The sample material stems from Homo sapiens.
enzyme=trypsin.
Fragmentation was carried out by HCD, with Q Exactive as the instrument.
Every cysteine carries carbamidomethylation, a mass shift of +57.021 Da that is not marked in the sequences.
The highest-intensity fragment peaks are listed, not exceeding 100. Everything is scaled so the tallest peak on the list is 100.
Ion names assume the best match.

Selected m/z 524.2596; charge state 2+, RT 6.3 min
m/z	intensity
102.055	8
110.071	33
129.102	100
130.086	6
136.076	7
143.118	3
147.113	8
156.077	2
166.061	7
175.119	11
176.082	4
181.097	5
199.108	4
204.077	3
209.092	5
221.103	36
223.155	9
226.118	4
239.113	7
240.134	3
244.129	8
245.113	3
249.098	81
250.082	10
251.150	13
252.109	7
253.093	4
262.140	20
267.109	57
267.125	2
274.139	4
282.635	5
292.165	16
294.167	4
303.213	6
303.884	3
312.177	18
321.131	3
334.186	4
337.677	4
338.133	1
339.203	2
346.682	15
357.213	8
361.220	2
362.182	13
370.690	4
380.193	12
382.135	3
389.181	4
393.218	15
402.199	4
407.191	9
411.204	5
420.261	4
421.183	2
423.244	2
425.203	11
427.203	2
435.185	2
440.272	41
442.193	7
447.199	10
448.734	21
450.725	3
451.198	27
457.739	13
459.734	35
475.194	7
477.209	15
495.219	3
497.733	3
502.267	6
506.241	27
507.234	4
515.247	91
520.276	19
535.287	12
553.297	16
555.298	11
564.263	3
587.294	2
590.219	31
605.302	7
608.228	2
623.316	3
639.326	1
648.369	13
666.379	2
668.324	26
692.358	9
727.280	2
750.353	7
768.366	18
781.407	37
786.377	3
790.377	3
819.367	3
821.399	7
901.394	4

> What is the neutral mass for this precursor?
1046.505 Da, the result of (m/z minus 1.00728) times 2.

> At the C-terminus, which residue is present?
N, that is, asparagine.

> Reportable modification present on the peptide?
Yes: deamidation on N8.

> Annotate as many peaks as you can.
262.140 y2, 425.203 y3, 553.297 y4, 668.324 y5, 781.407 y6, 459.734 y7++, 267.109 b2, 380.193 b3, 495.219 b4, 623.316 b5, 786.377 b6, 457.739 b7++, 244.129 y2-H2O, 245.113 y2-NH3, 407.191 y3-H2O, 535.287 y4-H2O, 249.098 b2-H2O, 362.182 b3-H2O, 477.209 b4-H2O, 605.302 b5-H2O, 768.366 b6-H2O, 448.734 b7-H2O++, 102.055 a1, 239.113 a2, 223.155 internal HI-CO, 251.150 internal HI, 292.165 internal KY, 357.213 internal IDK, 420.261 internal KYK, 520.276 internal IDKY, 110.071 imm. H, 136.076 imm. Y

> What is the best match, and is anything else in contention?
EHIDKYKN[Deamidated] (99%)